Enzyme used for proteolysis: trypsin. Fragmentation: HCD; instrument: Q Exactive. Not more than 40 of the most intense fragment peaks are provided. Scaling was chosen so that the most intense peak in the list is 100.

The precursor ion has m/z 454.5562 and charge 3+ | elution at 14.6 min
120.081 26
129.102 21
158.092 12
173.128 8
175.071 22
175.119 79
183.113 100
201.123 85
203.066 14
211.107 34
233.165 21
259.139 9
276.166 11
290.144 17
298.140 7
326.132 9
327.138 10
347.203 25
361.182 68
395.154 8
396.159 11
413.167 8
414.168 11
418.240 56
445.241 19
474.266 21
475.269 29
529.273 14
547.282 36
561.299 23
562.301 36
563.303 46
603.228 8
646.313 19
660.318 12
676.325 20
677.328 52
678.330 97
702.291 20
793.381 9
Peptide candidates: {"VKEDDDLEAATR": "99%"}
Mods: none
Molecular formula: C55H92N16O24
Theoretical neutral mass: 1360.6470 Da
Precursor error: -0.2 ppm
Residues the ladder does not order: V1-D6
Ions assigned: 175.119 y1, 418.240 y4, 547.282 y5, 347.203 y3, 702.291 b6, 529.273 y5-H2O, 158.092 y1-NH3, 276.166 y2, 259.139 y2-NH3